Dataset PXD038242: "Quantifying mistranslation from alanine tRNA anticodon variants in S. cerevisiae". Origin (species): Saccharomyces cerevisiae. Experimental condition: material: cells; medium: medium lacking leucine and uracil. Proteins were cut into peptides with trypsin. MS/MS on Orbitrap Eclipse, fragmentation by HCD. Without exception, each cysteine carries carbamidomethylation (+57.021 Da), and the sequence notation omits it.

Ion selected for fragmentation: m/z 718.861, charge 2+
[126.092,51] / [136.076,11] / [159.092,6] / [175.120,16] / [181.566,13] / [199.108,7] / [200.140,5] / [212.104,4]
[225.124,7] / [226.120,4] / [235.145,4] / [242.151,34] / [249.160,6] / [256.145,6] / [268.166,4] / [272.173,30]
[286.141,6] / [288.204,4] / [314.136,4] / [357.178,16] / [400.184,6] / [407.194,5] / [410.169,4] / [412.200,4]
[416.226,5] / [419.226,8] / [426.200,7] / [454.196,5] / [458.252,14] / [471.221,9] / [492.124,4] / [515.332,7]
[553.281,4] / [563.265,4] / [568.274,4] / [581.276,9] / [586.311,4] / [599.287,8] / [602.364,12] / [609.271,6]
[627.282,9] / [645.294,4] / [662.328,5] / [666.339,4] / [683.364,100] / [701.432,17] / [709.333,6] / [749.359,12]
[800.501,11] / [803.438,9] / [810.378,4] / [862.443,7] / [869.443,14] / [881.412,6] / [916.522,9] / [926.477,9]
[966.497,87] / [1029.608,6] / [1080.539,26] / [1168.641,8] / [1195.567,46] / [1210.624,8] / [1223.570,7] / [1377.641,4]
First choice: AK[+42.0106]DNPWPQWPR
Estimated confidence: more likely than not, 75%
Alternative assignments: [+42.0106]-AKDNPWPQWPR (less likely, 20%)
Protein: Glutamate synthase [NADH] (GLT1, Q12680); Organism: Saccharomyces cerevisiae
Explained peaks (top candidate): 175.120 is y1 +R; 272.173 is y2 +P; 458.252 is y3 +W; 586.311 is y4 +Q; 683.364 is y5 +P; 869.443 is y6 +W; 966.497 is y7 +P; 1080.539 is y8 +N; 1195.567 is y9 +D; 242.151 is b2 +AK[+42.0106]; 357.178 is b3 +D; 471.221 is b4 +N; 568.274 is b5 +P; 666.339 is y5-NH3; 225.124 is b2-NH3; 454.196 is b4-NH3; 212.104 is int NP; 226.120 is int PQ; 286.141 is int K[+42.0106]D; 400.184 is int K[+42.0106]DN; 412.200 is int WPQ; 126.092 is imm. K(ac)-NH3; 159.092 is imm. W